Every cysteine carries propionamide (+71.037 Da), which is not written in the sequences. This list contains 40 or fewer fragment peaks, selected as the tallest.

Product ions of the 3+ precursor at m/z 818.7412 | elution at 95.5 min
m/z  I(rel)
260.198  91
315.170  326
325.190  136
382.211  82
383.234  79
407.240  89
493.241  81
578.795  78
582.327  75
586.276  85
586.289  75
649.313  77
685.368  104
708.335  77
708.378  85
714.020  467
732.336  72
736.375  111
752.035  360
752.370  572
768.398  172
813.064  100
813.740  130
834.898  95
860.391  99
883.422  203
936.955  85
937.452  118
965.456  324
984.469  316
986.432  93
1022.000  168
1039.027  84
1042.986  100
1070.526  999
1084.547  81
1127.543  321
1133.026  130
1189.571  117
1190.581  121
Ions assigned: 260.198 (y(2)), 407.240 (y(3)), 768.398 (y(6)), 883.422 (y(7)), 984.469 (y(8)), 834.898 (y(14)^2+), 936.955 (y(16)^2+), 965.456 (y(17)^2+), 1022.000 (y(18)^2+), 1070.526 (y(19)^2+), 714.020 (y(19)^3+), 1127.543 (y(20)^2+), 752.035 (y(20)^3+), 315.170 (b(3)), 582.327 (b(6)), 708.335 (y(12)-NH3^2+), 813.064 (prec-NH3^3+), 325.190 (INP internal), 382.211 (NPLG internal), 752.370 (y(20)^3+ 13C), 937.452 (y(16)^2+ 13C)
Putative peptide: SINPLGGFVHYGEVTN[Deamidated]DFVM[Oxidation]LK 0.99
Intensity explained: 74%; Bonds covered: 11 of 21; Species: Homo sapiens; Measured neutral mass: 2453.202 Da; Residues whose order the peaks leave open: S1-I2, G7-F8, V9-V14, D17-V19, L21-K22

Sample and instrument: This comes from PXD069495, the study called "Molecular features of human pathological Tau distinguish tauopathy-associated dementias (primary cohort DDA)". organism=Homo sapiens. Sample details: material: cerebral cortex; clinical group: chronic traumatic encephalopathy; extract: sarkosyl-insoluble fraction. The digesting enzyme was trypsin. The instrument was timsTOF Pro.